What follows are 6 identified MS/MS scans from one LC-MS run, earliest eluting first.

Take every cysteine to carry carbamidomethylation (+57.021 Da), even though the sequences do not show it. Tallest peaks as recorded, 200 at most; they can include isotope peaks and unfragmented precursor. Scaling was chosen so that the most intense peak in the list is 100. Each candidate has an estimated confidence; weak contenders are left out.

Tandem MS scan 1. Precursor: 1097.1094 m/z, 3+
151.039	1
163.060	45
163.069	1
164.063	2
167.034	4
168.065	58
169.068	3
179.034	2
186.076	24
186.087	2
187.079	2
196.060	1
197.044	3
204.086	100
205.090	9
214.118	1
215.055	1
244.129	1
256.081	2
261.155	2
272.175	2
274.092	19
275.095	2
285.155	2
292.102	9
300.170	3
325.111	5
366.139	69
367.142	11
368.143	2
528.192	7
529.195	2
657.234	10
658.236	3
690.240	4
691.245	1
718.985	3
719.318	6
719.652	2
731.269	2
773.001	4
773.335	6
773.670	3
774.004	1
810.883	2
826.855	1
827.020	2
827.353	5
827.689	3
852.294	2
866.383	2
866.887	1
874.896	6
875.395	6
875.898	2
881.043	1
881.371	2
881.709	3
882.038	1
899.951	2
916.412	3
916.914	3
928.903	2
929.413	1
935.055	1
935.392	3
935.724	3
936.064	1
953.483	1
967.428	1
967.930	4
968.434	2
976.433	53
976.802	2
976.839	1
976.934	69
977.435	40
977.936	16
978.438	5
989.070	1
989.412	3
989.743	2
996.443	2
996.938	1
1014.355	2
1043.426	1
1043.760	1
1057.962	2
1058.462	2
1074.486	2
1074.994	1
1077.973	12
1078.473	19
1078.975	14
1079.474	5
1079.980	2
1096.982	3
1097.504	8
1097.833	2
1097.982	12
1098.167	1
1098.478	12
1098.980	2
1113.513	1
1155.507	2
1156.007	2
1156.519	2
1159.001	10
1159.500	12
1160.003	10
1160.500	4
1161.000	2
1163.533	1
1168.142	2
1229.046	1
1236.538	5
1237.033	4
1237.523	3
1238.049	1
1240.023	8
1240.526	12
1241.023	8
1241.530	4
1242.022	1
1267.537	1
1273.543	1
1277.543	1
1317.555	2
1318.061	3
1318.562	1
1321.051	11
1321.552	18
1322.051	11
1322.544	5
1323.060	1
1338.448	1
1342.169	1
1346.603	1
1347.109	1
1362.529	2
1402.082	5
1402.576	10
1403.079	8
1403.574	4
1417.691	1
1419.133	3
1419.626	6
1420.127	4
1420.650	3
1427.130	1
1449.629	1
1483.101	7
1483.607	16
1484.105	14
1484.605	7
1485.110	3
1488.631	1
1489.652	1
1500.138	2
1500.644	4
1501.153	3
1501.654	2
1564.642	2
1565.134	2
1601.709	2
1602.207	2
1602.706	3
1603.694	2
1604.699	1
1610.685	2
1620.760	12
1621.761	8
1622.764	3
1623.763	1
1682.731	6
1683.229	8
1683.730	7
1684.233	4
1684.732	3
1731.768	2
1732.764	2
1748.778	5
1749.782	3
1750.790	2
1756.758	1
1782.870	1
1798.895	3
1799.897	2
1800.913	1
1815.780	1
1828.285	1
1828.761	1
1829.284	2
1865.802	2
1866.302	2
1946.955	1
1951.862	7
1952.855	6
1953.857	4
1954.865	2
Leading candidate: LWSSLQTHCCSQNK with an N-glycan of about 1541 Da, composition not settled
Chance of being right: 0.90
Other contenders: none
Observed mass: 3288.306 Da
Peaks accounted for: HexNAc-2H2O oxonium = 168.065; HexNAc-2H2O oxonium iso1 = 169.068; HexNAc-H2O oxonium = 186.076; HexNAc-H2O oxonium iso1 = 187.079; HexNAc oxonium = 204.086; HexNAc oxonium iso1 = 205.090; y2-NH3 = 244.129; y2 = 261.155; a2 = 272.175; b2 = 300.170; HexHexNAc oxonium = 366.139; HexHexNAc oxonium iso1 = 367.142; HexHexNAc oxonium iso2 = 368.143; Hex2HexNAc oxonium = 528.192; Hex2HexNAc oxonium iso1 = 529.195; Y2+++ = 718.985; Y2+++ iso1 = 719.318; Y2+++ iso2 = 719.652; Y3+++ = 773.001; Y3+++ iso1 = 773.335; Y3+++ iso2 = 773.670; Y3+++ iso3 = 774.004; Y4+++ = 827.020; Y4+++ iso1 = 827.353; Y4+++ iso2 = 827.689; Y0++ = 874.896; Y0++ iso1 = 875.395; Y0++ iso2 = 875.898; Y5+++ = 881.043; Y5+++ iso1 = 881.371; Y5+++ iso2 = 881.709; Y5+++ iso3 = 882.038; b8 = 953.483; Y1++ = 976.433; Y1++ iso1 = 976.934; Y1++ iso2 = 977.435; Y1++ iso3 = 977.936; Y2++ = 1077.973; Y2++ iso1 = 1078.473; Y2++ iso2 = 1078.975; Y2++ iso3 = 1079.474; Y3++ = 1159.001; Y3++ iso1 = 1159.500; Y3++ iso2 = 1160.003; Y3++ iso3 = 1160.500; Y4++ = 1240.023; Y4++ iso1 = 1240.526; Y4++ iso2 = 1241.023; Y4++ iso3 = 1241.530; b10 = 1273.543; Y5++ = 1321.051; Y5++ iso1 = 1321.552; Y5++ iso2 = 1322.051; Y5++ iso3 = 1322.544; y12 = 1449.629; b12 = 1488.631; Y0 = 1748.778; Y0 iso1 = 1749.782; Y0 iso2 = 1750.790; Y1 = 1951.862; Y1 iso1 = 1952.855; Y1 iso2 = 1953.857; Y1 iso3 = 1954.865

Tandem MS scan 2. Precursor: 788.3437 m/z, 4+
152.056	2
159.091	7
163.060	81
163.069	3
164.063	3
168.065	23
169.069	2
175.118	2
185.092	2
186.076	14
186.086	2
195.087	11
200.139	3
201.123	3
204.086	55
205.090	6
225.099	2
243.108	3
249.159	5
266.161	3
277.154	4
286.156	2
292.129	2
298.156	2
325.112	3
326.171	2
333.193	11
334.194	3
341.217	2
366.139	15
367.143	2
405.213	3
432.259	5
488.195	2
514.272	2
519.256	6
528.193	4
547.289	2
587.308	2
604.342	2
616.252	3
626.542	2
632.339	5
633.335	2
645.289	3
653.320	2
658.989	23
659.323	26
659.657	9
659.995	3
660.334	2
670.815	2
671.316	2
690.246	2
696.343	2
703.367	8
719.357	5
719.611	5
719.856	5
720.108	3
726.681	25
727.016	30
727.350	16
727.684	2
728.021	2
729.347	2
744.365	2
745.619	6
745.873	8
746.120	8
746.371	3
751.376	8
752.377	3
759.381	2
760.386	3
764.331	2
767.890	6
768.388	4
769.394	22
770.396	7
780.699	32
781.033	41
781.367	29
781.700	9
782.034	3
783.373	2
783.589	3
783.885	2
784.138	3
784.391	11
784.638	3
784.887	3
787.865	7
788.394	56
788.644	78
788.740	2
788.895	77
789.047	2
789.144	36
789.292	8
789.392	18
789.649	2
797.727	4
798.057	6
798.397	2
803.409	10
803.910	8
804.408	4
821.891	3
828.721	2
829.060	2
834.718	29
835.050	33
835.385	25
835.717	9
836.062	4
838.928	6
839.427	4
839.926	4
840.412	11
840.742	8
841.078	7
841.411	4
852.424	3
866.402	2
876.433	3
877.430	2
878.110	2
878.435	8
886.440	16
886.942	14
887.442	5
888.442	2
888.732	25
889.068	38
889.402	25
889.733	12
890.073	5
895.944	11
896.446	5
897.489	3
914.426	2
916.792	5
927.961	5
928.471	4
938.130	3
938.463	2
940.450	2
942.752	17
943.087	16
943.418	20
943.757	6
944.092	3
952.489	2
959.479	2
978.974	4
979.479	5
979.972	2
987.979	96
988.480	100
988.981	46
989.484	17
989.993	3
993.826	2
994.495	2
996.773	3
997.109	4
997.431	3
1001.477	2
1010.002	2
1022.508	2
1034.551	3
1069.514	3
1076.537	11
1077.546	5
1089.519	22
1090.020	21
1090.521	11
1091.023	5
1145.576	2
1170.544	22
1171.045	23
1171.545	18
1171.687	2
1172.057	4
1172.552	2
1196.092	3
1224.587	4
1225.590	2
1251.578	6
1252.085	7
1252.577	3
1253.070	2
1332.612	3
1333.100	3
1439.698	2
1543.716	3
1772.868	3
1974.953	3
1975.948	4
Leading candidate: GHTN(+1378.48)GTKPLDGFDVWK
Chance of being right: 0.90
Other contenders: none
Chemical formula: C132H204N24O64
Error: +0.3 ppm
Bonds covered: 6 of 15
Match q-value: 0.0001
Observed mass: 3149.346 Da
Stretches of unproven order: G1-H2, T3-K7, P8-L9, G11-D13, W15-K16
Peaks accounted for: immonium W = 159.091; HexNAc-2H2O oxonium = 168.065; HexNAc-2H2O oxonium iso1 = 169.069; HexNAc-H2O oxonium = 186.076; b2 = 195.087; HexNAc oxonium = 204.086; HexNAc oxonium iso1 = 205.090; internal VW = 286.156; internal PLD = 326.171; y2 = 333.193; y2 iso1 = 334.194; HexHexNAc oxonium = 366.139; HexHexNAc oxonium iso1 = 367.143; y3 = 432.259; Hex2HexNAc oxonium = 528.193; internal PLDGFD = 645.289; Y1+++ = 658.989; Y1+++ iso1 = 659.323; Y1+++ iso2 = 659.657; Y1+++ iso3 = 659.995; Y2+++ = 726.681; Y2+++ iso1 = 727.016; Y2+++ iso2 = 727.350; Y2+++ iso3 = 727.684; y6 = 751.376; y6 iso1 = 752.377; Y3+++ = 780.699; Y3+++ iso1 = 781.033; Y3+++ iso2 = 781.367; Y3+++ iso3 = 781.700; Y4+++ = 834.718; Y4+++ iso1 = 835.050; Y4+++ iso2 = 835.385; Y4+++ iso3 = 835.717; y7 = 866.402; Y0++ = 886.440; Y0++ iso1 = 886.942; Y0++ iso2 = 887.442; Y5+++ = 888.732; Y5+++ iso1 = 889.068; Y5+++ iso2 = 889.402; Y5+++ iso3 = 889.733; Y1++ = 987.979; Y1++ iso1 = 988.480; Y1++ iso2 = 988.981; Y1++ iso3 = 989.484; y9 = 1076.537; y9 iso1 = 1077.546; Y2++ = 1089.519; Y2++ iso1 = 1090.020; Y2++ iso2 = 1090.521; Y2++ iso3 = 1091.023; Y3++ = 1170.544; Y3++ iso1 = 1171.045; Y3++ iso2 = 1171.545; Y3++ iso3 = 1172.057; Y4++ = 1251.578; Y4++ iso1 = 1252.085; Y4++ iso2 = 1252.577; Y4++ iso3 = 1253.070; Y1 = 1974.953; Y1 iso1 = 1975.948

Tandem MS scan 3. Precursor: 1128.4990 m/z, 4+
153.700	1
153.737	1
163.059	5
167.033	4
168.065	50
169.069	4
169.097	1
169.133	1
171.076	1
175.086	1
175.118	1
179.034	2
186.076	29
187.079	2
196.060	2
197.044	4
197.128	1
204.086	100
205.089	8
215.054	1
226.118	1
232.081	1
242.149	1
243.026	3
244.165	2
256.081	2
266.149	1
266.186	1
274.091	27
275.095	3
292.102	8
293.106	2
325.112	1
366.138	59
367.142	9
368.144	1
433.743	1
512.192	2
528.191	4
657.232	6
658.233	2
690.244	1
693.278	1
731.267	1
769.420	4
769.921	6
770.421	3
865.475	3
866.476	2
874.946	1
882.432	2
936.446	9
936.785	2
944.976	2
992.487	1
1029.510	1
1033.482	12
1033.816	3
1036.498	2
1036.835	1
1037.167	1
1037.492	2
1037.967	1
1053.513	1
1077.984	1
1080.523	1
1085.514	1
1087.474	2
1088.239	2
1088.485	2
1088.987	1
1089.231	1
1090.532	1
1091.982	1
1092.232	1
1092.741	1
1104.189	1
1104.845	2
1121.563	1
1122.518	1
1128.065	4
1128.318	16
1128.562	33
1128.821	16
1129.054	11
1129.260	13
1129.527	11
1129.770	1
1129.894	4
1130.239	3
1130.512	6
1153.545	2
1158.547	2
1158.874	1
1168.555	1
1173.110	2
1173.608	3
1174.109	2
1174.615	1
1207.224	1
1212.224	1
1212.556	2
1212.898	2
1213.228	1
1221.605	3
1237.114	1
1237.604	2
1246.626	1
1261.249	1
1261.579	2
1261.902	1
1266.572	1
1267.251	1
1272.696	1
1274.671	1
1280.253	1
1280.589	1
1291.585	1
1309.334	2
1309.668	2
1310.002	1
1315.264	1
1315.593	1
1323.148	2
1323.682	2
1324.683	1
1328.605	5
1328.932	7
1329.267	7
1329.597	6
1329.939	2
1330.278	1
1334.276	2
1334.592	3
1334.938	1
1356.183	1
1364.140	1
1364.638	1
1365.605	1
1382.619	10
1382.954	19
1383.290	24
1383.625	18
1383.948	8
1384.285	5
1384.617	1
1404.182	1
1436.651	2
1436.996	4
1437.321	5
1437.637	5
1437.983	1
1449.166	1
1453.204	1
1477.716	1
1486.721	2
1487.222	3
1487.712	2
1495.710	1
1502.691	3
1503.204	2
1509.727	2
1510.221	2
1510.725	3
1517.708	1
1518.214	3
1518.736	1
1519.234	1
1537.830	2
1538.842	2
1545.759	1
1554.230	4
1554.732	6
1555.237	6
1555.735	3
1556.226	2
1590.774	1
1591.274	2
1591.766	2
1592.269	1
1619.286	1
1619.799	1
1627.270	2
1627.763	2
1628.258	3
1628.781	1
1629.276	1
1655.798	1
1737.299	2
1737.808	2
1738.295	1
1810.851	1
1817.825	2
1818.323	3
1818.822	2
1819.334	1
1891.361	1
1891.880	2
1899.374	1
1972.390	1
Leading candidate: IQGEEIVFHDLNLTAHGISHCPTCR plus an N-glycan near 1607 Da; its composition is open
Chance of being right: 0.90
Other contenders: none
Observed mass: 4509.967 Da
Peaks accounted for: HexNAc-2H2O oxonium = 168.065; HexNAc-2H2O oxonium iso1 = 169.069; y1 = 175.118; HexNAc-H2O oxonium = 186.076; HexNAc-H2O oxonium iso1 = 187.079; HexNAc oxonium = 204.086; HexNAc oxonium iso1 = 205.089; HexHexNAc oxonium = 366.138; HexHexNAc oxonium iso1 = 367.142; HexHexNAc oxonium iso2 = 368.144; HexHexNAcFuc oxonium = 512.192; Hex2HexNAc oxonium = 528.191; b7 = 769.420; b7 iso1 = 770.421; b9-NH3 = 1036.498; b9-NH3 iso1 = 1037.492; y9 = 1087.474; y9 iso1 = 1088.485; b10 = 1168.555; y13 = 1509.727; y13 iso1 = 1510.725; Y1++ = 1554.230; Y1++ iso1 = 1554.732; Y1++ iso2 = 1555.237; Y1++ iso3 = 1555.735; Y1+Fuc++ = 1627.270; Y1+Fuc++ iso1 = 1627.763; Y1+Fuc++ iso2 = 1628.258; Y2++ = 1655.798; Y4++ = 1817.825; Y4++ iso1 = 1818.323; Y4++ iso2 = 1818.822; Y4++ iso3 = 1819.334

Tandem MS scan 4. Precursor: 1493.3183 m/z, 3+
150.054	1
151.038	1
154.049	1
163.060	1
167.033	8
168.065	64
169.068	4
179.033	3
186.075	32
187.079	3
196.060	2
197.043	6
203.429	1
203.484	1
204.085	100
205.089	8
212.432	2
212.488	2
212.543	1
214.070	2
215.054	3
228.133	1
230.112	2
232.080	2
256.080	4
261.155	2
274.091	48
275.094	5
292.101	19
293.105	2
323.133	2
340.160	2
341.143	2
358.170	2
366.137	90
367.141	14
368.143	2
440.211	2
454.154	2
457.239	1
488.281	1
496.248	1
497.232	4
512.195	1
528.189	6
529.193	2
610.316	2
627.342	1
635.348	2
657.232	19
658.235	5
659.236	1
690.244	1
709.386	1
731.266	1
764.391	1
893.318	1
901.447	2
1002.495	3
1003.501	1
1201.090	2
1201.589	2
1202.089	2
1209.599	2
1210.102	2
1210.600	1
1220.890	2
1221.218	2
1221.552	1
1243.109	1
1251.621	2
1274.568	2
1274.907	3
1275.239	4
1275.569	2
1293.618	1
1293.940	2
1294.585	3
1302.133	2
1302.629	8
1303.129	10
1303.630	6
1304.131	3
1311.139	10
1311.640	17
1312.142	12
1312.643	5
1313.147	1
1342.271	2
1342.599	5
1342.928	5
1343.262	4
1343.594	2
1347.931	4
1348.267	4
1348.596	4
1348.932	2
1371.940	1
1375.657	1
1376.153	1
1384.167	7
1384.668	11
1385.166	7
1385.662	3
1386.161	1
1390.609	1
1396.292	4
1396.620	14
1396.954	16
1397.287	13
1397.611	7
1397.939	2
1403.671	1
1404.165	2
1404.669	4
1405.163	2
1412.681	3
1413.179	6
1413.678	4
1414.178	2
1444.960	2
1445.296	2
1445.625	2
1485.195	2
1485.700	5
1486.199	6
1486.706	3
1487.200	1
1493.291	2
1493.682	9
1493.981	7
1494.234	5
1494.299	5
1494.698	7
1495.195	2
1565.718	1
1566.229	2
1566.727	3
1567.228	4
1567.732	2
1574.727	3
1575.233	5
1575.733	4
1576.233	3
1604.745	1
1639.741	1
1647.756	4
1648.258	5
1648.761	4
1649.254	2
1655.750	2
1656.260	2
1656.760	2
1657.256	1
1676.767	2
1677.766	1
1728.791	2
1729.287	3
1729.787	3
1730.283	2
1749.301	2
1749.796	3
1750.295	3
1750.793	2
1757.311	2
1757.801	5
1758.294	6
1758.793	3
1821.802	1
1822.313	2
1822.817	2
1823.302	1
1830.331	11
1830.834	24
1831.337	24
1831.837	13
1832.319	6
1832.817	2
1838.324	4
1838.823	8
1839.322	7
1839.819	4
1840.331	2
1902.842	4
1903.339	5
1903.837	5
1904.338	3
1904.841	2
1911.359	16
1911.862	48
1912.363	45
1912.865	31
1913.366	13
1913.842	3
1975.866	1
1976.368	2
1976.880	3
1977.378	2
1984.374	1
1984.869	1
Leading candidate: QTQVGIVQYGEN(+2059.73)VTHEFNLNK
Chance of being right: 0.90
Other contenders: none
Chemical formula: C185H293N35O92
Error: +0.1 ppm
Bonds covered: 10 of 20
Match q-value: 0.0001
Observed mass: 4476.933 Da
Stretches of unproven order: Q1-T2, G5-I6, V7-V13, N18-L19, N20-K21
Peaks accounted for: HexNAc-2H2O oxonium = 168.065; HexNAc-2H2O oxonium iso1 = 169.068; HexNAc-H2O oxonium = 186.075; HexNAc-H2O oxonium iso1 = 187.079; HexNAc oxonium = 204.085; HexNAc oxonium iso1 = 205.089; internal QV = 228.133; b2 = 230.112; y2 = 261.155; NeuAc-H2O oxonium = 274.091; NeuAc-H2O oxonium iso1 = 275.094; NeuAc oxonium = 292.101; NeuAc oxonium iso1 = 293.105; b3-H2O = 340.160; b3-NH3 = 341.143; b3 = 358.170; HexHexNAc oxonium = 366.137; HexHexNAc oxonium iso1 = 367.141; HexHexNAc oxonium iso2 = 368.143; b4-NH3 = 440.211; b4 = 457.239; y4 = 488.281; b5-H2O = 496.248; b5-NH3 = 497.232; HexHexNAcFuc oxonium = 512.195; Hex2HexNAc oxonium = 528.189; Hex2HexNAc oxonium iso1 = 529.193; b6-NH3 = 610.316; b6 = 627.342; y5 = 635.348; HexHexNAcNeuAc oxonium = 657.232; HexHexNAcNeuAc oxonium iso1 = 658.235; HexHexNAcNeuAc oxonium iso2 = 659.236; b7-NH3 = 709.386; y6 = 764.391; y7 = 901.447; y8 = 1002.495; y8 iso1 = 1003.501; Y0++ = 1209.599; Y0++ iso1 = 1210.102; Y0++ iso2 = 1210.600; Y1++ = 1311.139; Y1++ iso1 = 1311.640; Y1++ iso2 = 1312.142; Y1++ iso3 = 1312.643; Y1+Fuc++ = 1384.167; Y1+Fuc++ iso1 = 1384.668; Y1+Fuc++ iso2 = 1385.166; Y1+Fuc++ iso3 = 1385.662; Y2++ = 1412.681; Y2++ iso1 = 1413.179; Y2++ iso2 = 1413.678; Y2++ iso3 = 1414.178; Y2+Fuc++ = 1485.700; Y2+Fuc++ iso1 = 1486.199; Y2+Fuc++ iso2 = 1486.706; Y2+Fuc++ iso3 = 1487.200; Y4++ = 1574.727; Y4++ iso1 = 1575.233; Y4++ iso2 = 1575.733; Y4++ iso3 = 1576.233; Y5++ = 1655.750; Y5++ iso1 = 1656.260; Y5++ iso2 = 1656.760; Y5++ iso3 = 1657.256

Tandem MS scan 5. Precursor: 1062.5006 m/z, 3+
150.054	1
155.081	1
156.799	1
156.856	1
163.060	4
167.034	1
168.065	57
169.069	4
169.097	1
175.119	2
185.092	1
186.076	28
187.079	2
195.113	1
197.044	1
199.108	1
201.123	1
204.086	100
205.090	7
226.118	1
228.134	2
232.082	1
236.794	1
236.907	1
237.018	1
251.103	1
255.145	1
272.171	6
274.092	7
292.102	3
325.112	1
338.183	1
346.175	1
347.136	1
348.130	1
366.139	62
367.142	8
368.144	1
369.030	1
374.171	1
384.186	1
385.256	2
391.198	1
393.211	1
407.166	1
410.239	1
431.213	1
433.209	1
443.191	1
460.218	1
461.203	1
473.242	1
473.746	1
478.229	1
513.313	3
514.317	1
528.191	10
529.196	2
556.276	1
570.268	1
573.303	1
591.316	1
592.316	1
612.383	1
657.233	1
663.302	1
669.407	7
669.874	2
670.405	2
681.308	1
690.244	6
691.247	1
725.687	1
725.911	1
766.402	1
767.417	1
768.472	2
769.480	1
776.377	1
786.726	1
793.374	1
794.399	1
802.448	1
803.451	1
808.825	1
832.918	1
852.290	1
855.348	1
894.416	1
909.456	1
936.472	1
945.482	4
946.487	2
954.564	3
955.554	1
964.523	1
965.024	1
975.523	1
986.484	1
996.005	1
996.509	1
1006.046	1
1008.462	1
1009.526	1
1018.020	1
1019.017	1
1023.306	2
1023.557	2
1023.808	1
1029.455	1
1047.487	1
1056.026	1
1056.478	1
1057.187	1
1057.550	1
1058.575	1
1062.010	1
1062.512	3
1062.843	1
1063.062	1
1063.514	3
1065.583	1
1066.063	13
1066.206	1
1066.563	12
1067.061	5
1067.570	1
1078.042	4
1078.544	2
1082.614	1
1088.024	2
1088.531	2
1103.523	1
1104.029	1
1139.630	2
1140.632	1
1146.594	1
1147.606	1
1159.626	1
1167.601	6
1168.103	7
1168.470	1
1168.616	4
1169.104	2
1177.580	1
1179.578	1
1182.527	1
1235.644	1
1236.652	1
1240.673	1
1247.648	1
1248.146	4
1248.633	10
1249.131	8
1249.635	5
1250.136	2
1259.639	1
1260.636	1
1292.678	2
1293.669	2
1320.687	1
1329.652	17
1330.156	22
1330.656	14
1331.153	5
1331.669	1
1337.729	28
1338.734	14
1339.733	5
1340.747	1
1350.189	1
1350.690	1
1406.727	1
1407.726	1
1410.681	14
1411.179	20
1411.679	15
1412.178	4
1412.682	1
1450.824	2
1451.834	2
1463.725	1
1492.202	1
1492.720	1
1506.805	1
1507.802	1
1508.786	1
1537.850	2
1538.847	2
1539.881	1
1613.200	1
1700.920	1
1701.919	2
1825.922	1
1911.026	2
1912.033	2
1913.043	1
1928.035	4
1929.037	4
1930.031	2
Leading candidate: LNYSLPTGQWVGVQLPR, glycosylated (about 1257 Da of glycan, composition uncertain)
Chance of being right: 0.90
Other contenders: none
Observed mass: 3184.480 Da
Peaks accounted for: HexNAc-2H2O oxonium = 168.065; HexNAc-2H2O oxonium iso1 = 169.069; y1 = 175.119; HexNAc-H2O oxonium = 186.076; HexNAc-H2O oxonium iso1 = 187.079; internal PT = 199.108; internal SL = 201.123; HexNAc oxonium = 204.086; HexNAc oxonium iso1 = 205.090; b2 = 228.134; internal YS = 251.103; y2-NH3 = 255.145; y2 = 272.171; HexHexNAc oxonium = 366.139; HexHexNAc oxonium iso1 = 367.142; HexHexNAc oxonium iso2 = 368.144; internal PTGQ = 384.186; y3 = 385.256; b3 = 391.198; b4-H2O = 460.218; b4-NH3 = 461.203; internal NYSL = 478.229; y4 = 513.313; y4 iso1 = 514.317; Hex2HexNAc oxonium = 528.191; Hex2HexNAc oxonium iso1 = 529.196; internal PTGQW = 570.268; b5-H2O = 573.303; b5 = 591.316; b5 iso1 = 592.316; y6 = 669.407; y6 iso1 = 670.405; y7 = 768.472; y7 iso1 = 769.480; Y1++ = 1066.063; Y1++ iso1 = 1066.563; Y1++ iso2 = 1067.061; Y1++ iso3 = 1067.570; y10 = 1139.630; y10 iso1 = 1140.632; Y2++ = 1167.601; Y2++ iso1 = 1168.103; Y3++ = 1248.633; Y3++ iso1 = 1249.131; Y3++ iso2 = 1249.635; Y3++ iso3 = 1250.136; Y4++ = 1329.652; Y4++ iso1 = 1330.156; Y4++ iso2 = 1330.656; Y4++ iso3 = 1331.153; y12 = 1337.729; y12 iso1 = 1338.734; y12 iso2 = 1339.733; y12 iso3 = 1340.747; Y5++ = 1410.681; Y5++ iso1 = 1411.179; Y5++ iso2 = 1411.679; Y5++ iso3 = 1412.178; y13 = 1450.824; y13 iso1 = 1451.834; y14 = 1537.850; y14 iso1 = 1538.847; y15 = 1700.920; y15 iso1 = 1701.919; Y0 = 1928.035; Y0 iso1 = 1929.037; Y0 iso2 = 1930.031

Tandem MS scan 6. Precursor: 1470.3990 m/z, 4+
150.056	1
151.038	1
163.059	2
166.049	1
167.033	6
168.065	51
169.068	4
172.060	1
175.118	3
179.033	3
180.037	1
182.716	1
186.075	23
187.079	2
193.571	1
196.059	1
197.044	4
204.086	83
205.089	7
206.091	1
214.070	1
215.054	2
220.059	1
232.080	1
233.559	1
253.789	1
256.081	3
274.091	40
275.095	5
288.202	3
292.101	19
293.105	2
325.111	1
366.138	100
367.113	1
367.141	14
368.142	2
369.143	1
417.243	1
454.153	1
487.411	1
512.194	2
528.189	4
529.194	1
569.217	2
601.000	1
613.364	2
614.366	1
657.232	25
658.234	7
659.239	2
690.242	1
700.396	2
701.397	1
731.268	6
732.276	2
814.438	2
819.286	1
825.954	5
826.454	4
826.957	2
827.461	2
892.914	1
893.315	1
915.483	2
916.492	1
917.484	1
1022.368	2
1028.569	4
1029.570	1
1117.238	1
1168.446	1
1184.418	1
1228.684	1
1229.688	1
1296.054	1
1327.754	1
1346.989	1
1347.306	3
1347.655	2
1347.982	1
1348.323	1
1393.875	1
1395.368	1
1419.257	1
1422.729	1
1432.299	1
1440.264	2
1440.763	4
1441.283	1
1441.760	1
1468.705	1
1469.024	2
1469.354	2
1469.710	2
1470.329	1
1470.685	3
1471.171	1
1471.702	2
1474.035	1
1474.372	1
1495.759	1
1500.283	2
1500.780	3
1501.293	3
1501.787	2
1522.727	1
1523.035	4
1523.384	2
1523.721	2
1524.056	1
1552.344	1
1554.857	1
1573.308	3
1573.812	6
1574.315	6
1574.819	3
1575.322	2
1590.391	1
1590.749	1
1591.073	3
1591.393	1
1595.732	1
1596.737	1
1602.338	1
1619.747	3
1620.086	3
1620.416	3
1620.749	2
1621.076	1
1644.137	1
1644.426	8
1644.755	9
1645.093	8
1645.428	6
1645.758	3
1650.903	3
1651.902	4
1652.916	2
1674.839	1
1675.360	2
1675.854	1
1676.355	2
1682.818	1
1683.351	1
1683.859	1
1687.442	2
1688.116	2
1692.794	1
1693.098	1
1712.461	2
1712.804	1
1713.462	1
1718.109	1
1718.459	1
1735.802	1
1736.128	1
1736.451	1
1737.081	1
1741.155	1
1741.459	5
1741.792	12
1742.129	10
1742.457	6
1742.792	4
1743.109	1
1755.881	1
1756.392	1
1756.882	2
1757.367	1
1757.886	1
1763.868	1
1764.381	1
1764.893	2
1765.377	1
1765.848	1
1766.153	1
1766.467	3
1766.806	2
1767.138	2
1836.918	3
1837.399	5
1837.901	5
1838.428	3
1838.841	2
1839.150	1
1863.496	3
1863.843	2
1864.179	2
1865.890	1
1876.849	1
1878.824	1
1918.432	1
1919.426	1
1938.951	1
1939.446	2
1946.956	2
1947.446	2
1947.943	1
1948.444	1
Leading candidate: RSN(+3081.09)YTPITNVPPEVTVLTNSPVELR via the M+1 peak
Chance of being right: 0.90
Other contenders: none
Chemical formula: C241H394N42O125
Bonds covered: 9 of 24
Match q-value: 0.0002
Observed mass: 5877.567 Da (M+1 peak)
Stretches of unproven order: R1-V10, P11-E13, V14-V16, P21-E23
Peaks accounted for: HexNAc-2H2O oxonium = 168.065; HexNAc-2H2O oxonium iso1 = 169.068; y1 = 175.118; HexNAc-H2O oxonium = 186.075; HexNAc-H2O oxonium iso1 = 187.079; HexNAc oxonium = 204.086; HexNAc oxonium iso1 = 205.089; HexNAc oxonium iso2 = 206.091; NeuAc-H2O oxonium = 274.091; NeuAc-H2O oxonium iso1 = 275.095; y2 = 288.202; NeuAc oxonium = 292.101; NeuAc oxonium iso1 = 293.105; HexHexNAc oxonium = 366.138; HexHexNAc oxonium iso1 = 367.141; HexHexNAc oxonium iso2 = 368.142; HexHexNAc oxonium iso3 = 369.143; HexHexNAcFuc oxonium = 512.194; Hex2HexNAc oxonium = 528.189; Hex2HexNAc oxonium iso1 = 529.194; y5 = 613.364; y5 iso1 = 614.366; HexHexNAcNeuAc oxonium = 657.232; HexHexNAcNeuAc oxonium iso1 = 658.234; HexHexNAcNeuAc oxonium iso2 = 659.239; y6 = 700.396; y6 iso1 = 701.397; y7 = 814.438; y15++ = 825.954; y15++ iso1 = 826.454; y15++ iso2 = 826.957; y15++ iso3 = 827.461; y8 = 915.483; y8 iso1 = 916.492; y9 = 1028.569; y9 iso1 = 1029.570; y12 = 1327.754; Y1++ = 1500.283; Y1++ iso1 = 1500.780; Y1++ iso2 = 1501.293; Y1++ iso3 = 1501.787; Y1+Fuc++ = 1573.308; Y1+Fuc++ iso1 = 1573.812; Y1+Fuc++ iso2 = 1574.315; Y1+Fuc++ iso3 = 1574.819; y15 = 1650.903; y15 iso1 = 1651.902; y15 iso2 = 1652.916

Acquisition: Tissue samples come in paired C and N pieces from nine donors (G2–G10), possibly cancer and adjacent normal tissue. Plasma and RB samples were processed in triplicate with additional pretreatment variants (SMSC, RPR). Proteins were cut into peptides with trypsin. The technique used to fragment the peptides was HCD.